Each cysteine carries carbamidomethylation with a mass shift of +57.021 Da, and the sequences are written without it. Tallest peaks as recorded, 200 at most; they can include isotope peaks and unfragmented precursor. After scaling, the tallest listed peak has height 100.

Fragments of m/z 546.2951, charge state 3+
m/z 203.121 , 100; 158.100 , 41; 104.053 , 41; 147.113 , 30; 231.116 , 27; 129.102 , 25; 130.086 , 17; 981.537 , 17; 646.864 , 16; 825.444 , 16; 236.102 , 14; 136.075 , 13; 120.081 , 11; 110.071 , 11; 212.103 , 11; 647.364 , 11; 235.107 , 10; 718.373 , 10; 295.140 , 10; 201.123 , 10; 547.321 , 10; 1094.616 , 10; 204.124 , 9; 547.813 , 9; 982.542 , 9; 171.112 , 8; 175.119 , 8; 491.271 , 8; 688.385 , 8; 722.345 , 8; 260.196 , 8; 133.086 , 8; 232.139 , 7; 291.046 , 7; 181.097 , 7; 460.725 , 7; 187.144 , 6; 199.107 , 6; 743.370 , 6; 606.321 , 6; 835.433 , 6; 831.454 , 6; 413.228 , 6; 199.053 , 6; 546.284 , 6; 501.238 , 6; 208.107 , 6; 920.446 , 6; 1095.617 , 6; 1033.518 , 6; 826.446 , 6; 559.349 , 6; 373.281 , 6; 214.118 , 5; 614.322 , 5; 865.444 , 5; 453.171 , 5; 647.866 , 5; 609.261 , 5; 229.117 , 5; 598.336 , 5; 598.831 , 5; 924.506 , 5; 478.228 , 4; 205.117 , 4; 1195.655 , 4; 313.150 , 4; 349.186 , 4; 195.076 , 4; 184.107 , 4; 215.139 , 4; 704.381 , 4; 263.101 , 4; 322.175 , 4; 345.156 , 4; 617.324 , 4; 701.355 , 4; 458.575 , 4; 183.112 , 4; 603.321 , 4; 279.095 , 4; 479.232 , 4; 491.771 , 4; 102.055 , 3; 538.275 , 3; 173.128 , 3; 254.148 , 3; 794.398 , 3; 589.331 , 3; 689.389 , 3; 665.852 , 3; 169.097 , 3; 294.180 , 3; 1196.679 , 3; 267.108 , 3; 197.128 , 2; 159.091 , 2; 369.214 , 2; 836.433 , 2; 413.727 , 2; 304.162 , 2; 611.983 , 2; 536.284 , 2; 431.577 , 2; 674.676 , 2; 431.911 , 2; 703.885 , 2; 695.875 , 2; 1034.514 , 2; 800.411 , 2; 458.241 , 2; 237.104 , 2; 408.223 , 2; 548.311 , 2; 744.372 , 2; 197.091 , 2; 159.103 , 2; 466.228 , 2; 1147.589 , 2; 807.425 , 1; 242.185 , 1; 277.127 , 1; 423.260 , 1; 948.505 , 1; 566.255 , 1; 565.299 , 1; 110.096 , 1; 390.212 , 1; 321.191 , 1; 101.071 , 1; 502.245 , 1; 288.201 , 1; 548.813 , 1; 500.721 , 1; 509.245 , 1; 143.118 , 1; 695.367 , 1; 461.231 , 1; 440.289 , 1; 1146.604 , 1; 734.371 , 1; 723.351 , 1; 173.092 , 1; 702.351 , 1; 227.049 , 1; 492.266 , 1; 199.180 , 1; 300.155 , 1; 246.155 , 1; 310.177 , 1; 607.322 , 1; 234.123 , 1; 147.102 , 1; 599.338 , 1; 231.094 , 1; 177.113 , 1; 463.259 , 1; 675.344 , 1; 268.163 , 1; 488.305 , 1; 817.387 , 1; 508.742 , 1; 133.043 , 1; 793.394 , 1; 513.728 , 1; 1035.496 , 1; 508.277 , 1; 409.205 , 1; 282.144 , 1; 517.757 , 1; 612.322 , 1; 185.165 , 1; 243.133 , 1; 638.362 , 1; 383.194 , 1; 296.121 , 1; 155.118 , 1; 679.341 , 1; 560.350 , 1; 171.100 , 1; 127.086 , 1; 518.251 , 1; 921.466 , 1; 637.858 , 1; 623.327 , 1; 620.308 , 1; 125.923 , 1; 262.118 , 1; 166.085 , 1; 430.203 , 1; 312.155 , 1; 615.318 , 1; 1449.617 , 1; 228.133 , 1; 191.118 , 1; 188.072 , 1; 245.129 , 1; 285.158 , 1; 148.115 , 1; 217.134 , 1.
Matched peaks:
y1: 147.11
y2: 260.20
y3: 373.28
y3^2: 187.14
y4: 488.31
y5: 559.35
y6: 688.39
y7: 825.44
y7^2: 413.23
y8: 924.51
y9: 981.54
y9^2: 491.27
y10: 1094.62
y11: 1195.66
y11^2: 598.34
y12^2: 646.86
y12^3: 431.58
y13^2: 703.89
b2: 231.12
b3: 345.16
y1-H2O: 129.10
y1-NH3: 130.09
y2-H2O: 242.19
y7-H2O: 807.43
y11-H2O^2: 589.33
y12-H2O^2: 637.86
y13-NH3^2: 695.37
a2: 203.12
internal-LG-CO: 143.12
internal-LG: 171.11
internal-PT-H2O: 181.10
internal-NP-CO: 184.11
internal-TL-H2O: 197.13
internal-PT: 199.11
internal-DL-CO: 201.12
internal-NP: 212.10
internal-VN: 214.12
internal-TL: 215.14
internal-DL: 229.12
internal-HE: 267.11
internal-NPT-H2O: 295.14
internal-ADL: 300.16
internal-NPT: 313.15
internal-PTLG: 369.21
internal-HEAD: 453.17
Imm-E: 102.06
Imm-M: 104.05
Imm-H: 110.07
y1 M+1: 148.12
a2 M+1: 204.12
y7^2 M+1: 413.73
y12^3 M+1: 431.91
y9^2 M+1: 491.77
y5 M+1: 560.35
y12-H2O^2 M+1: 638.36
y12^2 M+1: 647.36
y12^2 M+2: 647.87
y6 M+1: 689.39
y13-NH3^2 M+1: 695.88
y7 M+1: 826.45
y9 M+1: 982.54
y10 M+1: 1095.62
Leading candidate: MVNPTLGVHEADLLK
Assignment confidence: 99%
Chemical formula: C72H121N19O22S
Theoretical neutral mass: 1635.8654 Da
Mass error: -1.2 ppm
Backbone bonds with an ion: 13 of 14
Protein match: NAD(P) transhydrogenase, mitochondrial (NNT, Q13423)
Position in protein: 132-146
Species: Homo sapiens

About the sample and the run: Sample organism: Homo sapiens. The sample: run type: fraction series; strain: HCCLM3; material: cells; health: hepatocellular carcinoma; method: Q Exactive, data-dependent LC-MS/MS. Peptide fragmentation: HCD.